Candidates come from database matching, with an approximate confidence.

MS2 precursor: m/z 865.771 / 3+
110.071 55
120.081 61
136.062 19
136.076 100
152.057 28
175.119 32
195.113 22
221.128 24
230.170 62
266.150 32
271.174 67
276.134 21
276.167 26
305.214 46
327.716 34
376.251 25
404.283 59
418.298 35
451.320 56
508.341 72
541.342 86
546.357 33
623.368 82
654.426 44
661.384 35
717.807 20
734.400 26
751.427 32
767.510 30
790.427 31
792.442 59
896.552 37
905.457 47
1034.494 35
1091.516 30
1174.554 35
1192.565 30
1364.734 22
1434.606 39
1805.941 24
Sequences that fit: {"[TMTpro]-VHLLEPPAPGMEDEEELETR": "strong, 90%"}
Mods: a TMTpro tag on the N-terminus | Molecular formula: C106[13C]7H180N26[15N]2O39S | Matched intensity: 37% | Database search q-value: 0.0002 | Observed mass: 2594.291 Da | Residues the ladder does not order: P6-A8, P9-E18
Peak assignments:
175.12  y1
276.17  y2
1434.61  y12
717.81  y12^2
404.28  b1
541.34  b2
271.17  b2^2
654.43  b3
327.72  b3^2
767.51  b4
896.55  b5
266.15  PPA internal
110.07  imm(H)
305.21  intact tag

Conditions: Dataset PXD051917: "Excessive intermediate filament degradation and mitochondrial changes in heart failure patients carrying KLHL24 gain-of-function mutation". The sample was sourced from Homo sapiens. The peptides result from digestion with trypsin. The instrument was Orbitrap Exploris 480, and the fragmentation method was HCD.